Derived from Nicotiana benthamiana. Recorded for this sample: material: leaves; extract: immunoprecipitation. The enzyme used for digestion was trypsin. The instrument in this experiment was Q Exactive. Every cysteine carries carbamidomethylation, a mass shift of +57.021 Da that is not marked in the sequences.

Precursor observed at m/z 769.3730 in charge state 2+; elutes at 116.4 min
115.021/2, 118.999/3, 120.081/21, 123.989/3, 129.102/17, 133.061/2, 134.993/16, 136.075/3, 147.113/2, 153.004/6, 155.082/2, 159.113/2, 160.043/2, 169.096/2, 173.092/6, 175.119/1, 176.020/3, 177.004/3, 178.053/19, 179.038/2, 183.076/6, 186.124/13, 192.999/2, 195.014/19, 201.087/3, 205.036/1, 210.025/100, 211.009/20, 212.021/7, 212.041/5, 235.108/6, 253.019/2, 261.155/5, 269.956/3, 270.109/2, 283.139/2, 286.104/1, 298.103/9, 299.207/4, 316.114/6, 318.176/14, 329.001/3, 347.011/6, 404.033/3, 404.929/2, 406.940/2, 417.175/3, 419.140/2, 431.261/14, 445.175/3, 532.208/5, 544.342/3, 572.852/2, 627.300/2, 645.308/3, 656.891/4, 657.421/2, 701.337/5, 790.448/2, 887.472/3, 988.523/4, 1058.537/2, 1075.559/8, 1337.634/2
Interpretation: EADFSTDDLILGKN (high)
PTMs: none | Calculated mass: 1536.7308 Da | Cleavages seen: 11 of 13 | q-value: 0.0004 | Protein: Chloroplast stem-loop binding protein of 41 kDa b, chloroplastic (LOC107782473, A0A1S3Z334) | Observed mass: 1536.731 Da | Order taken from the database: E1-A2
Peak assignments:
115.021/2 unassigned, 118.999/3 unassigned, 120.081/21 imm F, 123.989/3 unassigned, 129.102/17 unassigned, 133.061/2 y1, 134.993/16 unassigned, 136.075/3 unassigned, 147.113/2 unassigned, 153.004/6 unassigned, 155.082/2 unassigned, 159.113/2 unassigned, 160.043/2 unassigned, 169.096/2 unassigned, 173.092/6 a2, 175.119/1 unassigned, 176.020/3 unassigned, 177.004/3 unassigned, 178.053/19 unassigned, 179.038/2 unassigned, 183.076/6 b2-H2O, 186.124/13 unassigned, 192.999/2 unassigned, 195.014/19 unassigned, 201.087/3 b2, 205.036/1 unassigned, 210.025/100 unassigned, 211.009/20 unassigned, 212.021/7 unassigned, 212.041/5 unassigned, 235.108/6 unassigned, 253.019/2 unassigned, 261.155/5 y2, 269.956/3 unassigned, 270.109/2 unassigned, 283.139/2 unassigned, 286.104/1 unassigned, 298.103/9 b3-H2O, 299.207/4 LGK internal, 316.114/6 b3, 318.176/14 y3, 329.001/3 unassigned, 347.011/6 unassigned, 404.033/3 unassigned, 404.929/2 unassigned, 406.940/2 unassigned, 417.175/3 unassigned, 419.140/2 STDD internal, 431.261/14 y4, 445.175/3 b4-H2O, 532.208/5 b5-H2O, 544.342/3 y5, 572.852/2 unassigned, 627.300/2 unassigned, 645.308/3 unassigned, 656.891/4 unassigned, 657.421/2 y6, 701.337/5 unassigned, 790.448/2 unassigned, 887.472/3 y8, 988.523/4 y9, 1058.537/2 y10-NH3, 1075.559/8 y10, 1337.634/2 y12